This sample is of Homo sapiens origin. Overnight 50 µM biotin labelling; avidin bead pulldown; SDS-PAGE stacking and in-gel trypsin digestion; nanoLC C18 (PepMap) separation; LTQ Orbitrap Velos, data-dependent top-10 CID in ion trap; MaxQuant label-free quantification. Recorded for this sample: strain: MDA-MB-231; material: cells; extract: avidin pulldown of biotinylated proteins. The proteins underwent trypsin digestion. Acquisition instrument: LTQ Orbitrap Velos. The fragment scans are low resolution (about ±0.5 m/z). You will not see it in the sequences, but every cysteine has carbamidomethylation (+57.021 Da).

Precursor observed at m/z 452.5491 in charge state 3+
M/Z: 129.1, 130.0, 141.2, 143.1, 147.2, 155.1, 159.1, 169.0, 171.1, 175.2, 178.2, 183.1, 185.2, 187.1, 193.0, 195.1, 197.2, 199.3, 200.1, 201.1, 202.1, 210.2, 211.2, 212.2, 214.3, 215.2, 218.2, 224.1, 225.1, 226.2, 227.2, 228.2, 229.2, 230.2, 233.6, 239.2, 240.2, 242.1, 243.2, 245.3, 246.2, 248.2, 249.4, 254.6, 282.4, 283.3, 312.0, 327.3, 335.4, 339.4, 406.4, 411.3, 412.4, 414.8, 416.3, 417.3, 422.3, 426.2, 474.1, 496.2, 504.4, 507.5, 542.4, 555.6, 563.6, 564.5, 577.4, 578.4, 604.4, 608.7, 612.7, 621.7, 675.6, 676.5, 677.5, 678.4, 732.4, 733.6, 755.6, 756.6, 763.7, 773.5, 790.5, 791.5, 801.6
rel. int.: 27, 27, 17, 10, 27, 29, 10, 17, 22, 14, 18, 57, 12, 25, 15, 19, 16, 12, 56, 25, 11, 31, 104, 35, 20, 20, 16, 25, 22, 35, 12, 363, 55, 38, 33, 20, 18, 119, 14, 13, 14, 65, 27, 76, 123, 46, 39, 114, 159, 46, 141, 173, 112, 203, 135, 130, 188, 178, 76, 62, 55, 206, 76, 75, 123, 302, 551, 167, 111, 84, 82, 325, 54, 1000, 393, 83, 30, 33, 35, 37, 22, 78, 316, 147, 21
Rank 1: CSSVMLLGMMAR
Chance of being right: 85%
Calculated monoisotopic mass: 1354.6230 Da; Matched intensity: 7%; Cleavages seen: 2 of 11; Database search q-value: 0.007; Protein match: Condensin complex subunit 1 (NCAPD2, Q15021); Position in protein: 772-783; Taxon: Homo sapiens; Neutral mass: 1354.625 Da; Order taken from the database: C1-S2, V4-R12
Assigned peaks: y(2)-H2O 228.2 | b(3) 335.4 | b(2) 248.2